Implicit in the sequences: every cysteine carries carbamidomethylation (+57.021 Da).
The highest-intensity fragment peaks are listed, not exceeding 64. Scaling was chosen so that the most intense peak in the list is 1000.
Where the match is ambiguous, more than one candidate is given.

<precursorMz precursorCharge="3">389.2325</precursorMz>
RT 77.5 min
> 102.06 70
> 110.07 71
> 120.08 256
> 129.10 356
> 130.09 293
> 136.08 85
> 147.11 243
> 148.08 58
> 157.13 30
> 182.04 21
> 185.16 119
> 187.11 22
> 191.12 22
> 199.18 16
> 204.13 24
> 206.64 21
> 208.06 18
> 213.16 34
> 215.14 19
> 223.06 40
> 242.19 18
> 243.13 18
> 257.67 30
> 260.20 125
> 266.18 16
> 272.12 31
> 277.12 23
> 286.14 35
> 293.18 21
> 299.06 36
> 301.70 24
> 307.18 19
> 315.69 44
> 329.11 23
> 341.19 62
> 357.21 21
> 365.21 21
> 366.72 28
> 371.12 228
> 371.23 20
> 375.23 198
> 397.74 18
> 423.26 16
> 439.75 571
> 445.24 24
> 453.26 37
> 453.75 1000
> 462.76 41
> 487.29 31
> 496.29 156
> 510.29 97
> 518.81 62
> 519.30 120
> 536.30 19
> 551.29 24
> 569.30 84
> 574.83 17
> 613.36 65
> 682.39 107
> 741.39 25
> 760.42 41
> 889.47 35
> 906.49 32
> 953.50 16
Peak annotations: y1+ +K at 147.11, y2+ +L at 260.20, y4+ +FE at 536.30, b3++ +VRR at 206.64, b5++ +FA at 315.69, b7+ +FE at 906.49, b7++ at 453.75, b8++ +L at 510.29, y1-H2O+ at 129.10, y1-NH3+ at 130.09, y2-H2O+ at 242.19, y3-H2O+ at 371.23, b2-NH3++ at 120.08, b5-NH3+ at 613.36, b5-NH3++ at 307.18, b6-NH3+ at 760.42, b7-NH3+ at 889.47, b7-NH3++ at 445.24, EL-CO internal at 215.14, EL internal at 243.13, FE internal at 277.12, Imm-E at 102.06
Best match: VRRFAFELK
Assignment confidence: high
Formula: C55H88N16O12 | Theoretical neutral mass: 1164.6768 Da | Mass error: -0.9 ppm | Explained intensity: 52% | Bond coverage: 4 of 8 | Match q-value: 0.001 | From protein: Dedicator of cytokinesis protein 9 (DOCK9, Q9BZ29) | Residues: 244-252 | Protein's organism: Homo sapiens | Observed mass: 1164.676 Da
Probable second peptide in the scan: VLGDVIEVHGK/3 at m/z 389.22, with y2+ at 204.13, b2+ at 213.16, y3+ at 341.19, y5+ at 569.30, y6+ at 682.39, y9+ at 953.50

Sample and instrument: Species sampled: Homo sapiens. The sample: material: brain; extract: sarkosyl-insoluble fraction; method: label-free LC-MS/MS, Q Exactive Plus. Digestion enzyme: trypsin. The fragmentation method was HCD.